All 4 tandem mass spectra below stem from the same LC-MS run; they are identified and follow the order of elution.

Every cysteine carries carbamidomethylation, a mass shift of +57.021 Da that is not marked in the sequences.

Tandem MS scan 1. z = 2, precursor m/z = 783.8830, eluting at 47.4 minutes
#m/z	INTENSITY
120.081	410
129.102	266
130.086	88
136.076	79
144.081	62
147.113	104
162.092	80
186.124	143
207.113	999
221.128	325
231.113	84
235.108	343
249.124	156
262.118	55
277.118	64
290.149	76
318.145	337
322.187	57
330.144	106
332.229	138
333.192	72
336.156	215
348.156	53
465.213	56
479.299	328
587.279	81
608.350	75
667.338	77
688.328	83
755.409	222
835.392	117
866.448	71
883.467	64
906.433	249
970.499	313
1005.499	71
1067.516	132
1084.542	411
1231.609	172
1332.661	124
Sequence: SFTFNSQFEFGKK [99%]
Theoretical neutral mass: 1565.7514 Da; Bond coverage: 9 of 12
Annotated peaks: {"immonium F": 120.081, "y1-H2O": 129.102, "y1-NH3": 130.086, "y1": 147.113, "int. GK": 186.124, "a2": 207.113, "int. FT-CO": 221.128, "int. FT-H2O": 231.113, "b2": 235.108, "int. FT": 249.124, "int. FN": 262.118, "int. FE": 277.118, "b3-H2O": 318.145, "y3": 332.229, "int. FGK": 333.192, "b3": 336.156, "b4-H2O": 465.213, "y4": 479.299, "y6": 755.409, "y7-NH3": 866.448, "y7": 883.467, "y8": 970.499, "y9-NH3": 1067.516, "y9": 1084.542, "y10": 1231.609, "y11": 1332.661}

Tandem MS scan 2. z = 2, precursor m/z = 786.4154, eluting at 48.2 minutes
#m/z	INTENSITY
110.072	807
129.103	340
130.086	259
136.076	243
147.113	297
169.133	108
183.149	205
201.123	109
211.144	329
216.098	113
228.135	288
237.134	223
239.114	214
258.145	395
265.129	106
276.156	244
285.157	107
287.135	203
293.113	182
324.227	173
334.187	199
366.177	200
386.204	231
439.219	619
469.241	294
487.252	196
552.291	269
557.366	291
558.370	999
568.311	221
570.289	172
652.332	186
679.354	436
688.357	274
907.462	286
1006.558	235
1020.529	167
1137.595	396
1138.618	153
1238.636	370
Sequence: PVHTMVQNIIYEK [99%]
Theoretical neutral mass: 1570.8177 Da; Bond coverage: 8 of 12
Annotated peaks: {"immonium H": 110.072, "y1-H2O": 129.103, "y1-NH3": 130.086, "immonium Y": 136.076, "y1": 147.113, "a2": 169.133, "int. VQ": 228.135, "int. VH": 237.134, "int. HT": 239.114, "y2-H2O": 258.145, "y2": 276.156, "int. YE": 293.113, "b3": 334.187, "y3": 439.219, "y11-H2O++": 679.354, "y11++": 688.357, "y8": 1006.558, "b9": 1020.529, "y9": 1137.595, "y10": 1238.636}

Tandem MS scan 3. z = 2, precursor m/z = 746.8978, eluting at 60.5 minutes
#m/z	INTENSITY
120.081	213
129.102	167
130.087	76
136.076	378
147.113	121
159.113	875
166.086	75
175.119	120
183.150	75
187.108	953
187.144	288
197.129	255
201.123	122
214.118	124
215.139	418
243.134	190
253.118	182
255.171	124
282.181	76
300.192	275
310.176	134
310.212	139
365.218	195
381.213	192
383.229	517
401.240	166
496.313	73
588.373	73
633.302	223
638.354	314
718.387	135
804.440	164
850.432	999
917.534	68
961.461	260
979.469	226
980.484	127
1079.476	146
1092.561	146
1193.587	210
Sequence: SVLTIEPDGSIAYK [99%]
Theoretical neutral mass: 1491.7821 Da; Bond coverage: 9 of 13
Annotated peaks: {"y1-H2O": 129.102, "y1-NH3": 130.087, "immonium Y": 136.076, "y1": 147.113, "a2": 159.113, "b2": 187.108, "int. LT-CO": 187.144, "int. LT-H2O": 197.129, "int. SI": 201.123, "int. LT": 215.139, "int. IE": 243.134, "b3-H2O": 282.181, "b3": 300.192, "y2": 310.176, "y3": 381.213, "b4-H2O": 383.229, "b4": 401.240, "b5-H2O": 496.313, "y6": 638.354, "y8": 850.432, "y9-H2O": 961.461, "y9": 979.469, "y10": 1092.561}

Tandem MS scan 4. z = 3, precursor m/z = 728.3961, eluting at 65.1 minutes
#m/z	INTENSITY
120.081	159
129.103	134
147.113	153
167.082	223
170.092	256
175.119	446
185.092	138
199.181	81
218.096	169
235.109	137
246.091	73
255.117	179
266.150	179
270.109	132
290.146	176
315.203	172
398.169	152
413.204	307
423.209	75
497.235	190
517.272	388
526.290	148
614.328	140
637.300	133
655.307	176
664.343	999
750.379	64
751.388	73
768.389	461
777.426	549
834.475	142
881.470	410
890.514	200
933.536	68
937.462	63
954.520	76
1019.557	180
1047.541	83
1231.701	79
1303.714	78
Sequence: PGDQVTGILPSVELLFNLDR [99%]
Theoretical neutral mass: 2182.1634 Da; Bond coverage: 13 of 19
Annotated peaks: {"immonium F": 120.081, "int. PS-H2O": 167.082, "y1": 175.119, "int. PS": 185.092, "b3": 270.109, "y2": 290.146, "b4": 398.169, "int. PSVE": 413.204, "b5": 497.235, "y4": 517.272, "int. PSVEL": 526.290, "b7-H2O": 637.300, "b7": 655.307, "y5": 664.343, "b8-H2O": 750.379, "b8": 768.389, "y6": 777.426, "b9": 881.470, "y7": 890.514, "y8": 1019.557, "b11-H2O": 1047.541}

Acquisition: Material from Homo sapiens was analysed. Which fragmentation method? HCD.